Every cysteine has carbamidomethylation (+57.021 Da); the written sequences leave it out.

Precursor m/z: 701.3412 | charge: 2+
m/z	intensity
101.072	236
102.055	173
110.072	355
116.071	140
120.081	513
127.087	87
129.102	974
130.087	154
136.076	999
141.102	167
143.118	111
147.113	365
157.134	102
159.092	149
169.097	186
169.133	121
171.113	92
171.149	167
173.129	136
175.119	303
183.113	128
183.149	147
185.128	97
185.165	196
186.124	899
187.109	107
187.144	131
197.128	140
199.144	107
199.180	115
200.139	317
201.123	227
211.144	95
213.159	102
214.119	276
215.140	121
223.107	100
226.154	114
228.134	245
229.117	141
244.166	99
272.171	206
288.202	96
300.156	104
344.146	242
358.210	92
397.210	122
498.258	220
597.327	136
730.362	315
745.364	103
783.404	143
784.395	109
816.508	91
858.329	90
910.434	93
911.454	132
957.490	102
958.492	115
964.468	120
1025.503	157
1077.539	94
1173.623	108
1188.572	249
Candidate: NVYNQWVTSYK, probability 0.99
Mods: none
Formula: C65H92N16O19
Error: -3.3 ppm
Explained intensity: 41%
Cleavages seen: 8 of 10
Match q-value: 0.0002
Source protein: F5/8 type C domain-containing protein (pdam_00005599, A0A3M6TKE2)
Protein positions: 314-324
Observed mass: 1400.668 Da
Matched peaks:
147.113: y1
397.210: y3
498.258: y4
597.327: y5
783.404: y6
911.454: y7
1025.503: y8
1188.572: y9
214.119: b2
129.102: y1-H2O
130.087: y1-NH3
186.124: a2
101.072: Q immonium
136.076: Y immonium
159.092: W immonium

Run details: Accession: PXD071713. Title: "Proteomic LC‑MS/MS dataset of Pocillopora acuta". The origin of the sample is Pocillopora acuta. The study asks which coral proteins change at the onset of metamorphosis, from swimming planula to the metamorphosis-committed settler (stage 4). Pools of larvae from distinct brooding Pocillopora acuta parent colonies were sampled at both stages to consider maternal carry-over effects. Sample details: material: whole larvae (pool of 10); time: stage 4 settler. The enzyme used for digestion was trypsin. MS instrument: Q Exactive HF | fragmentation: HCD.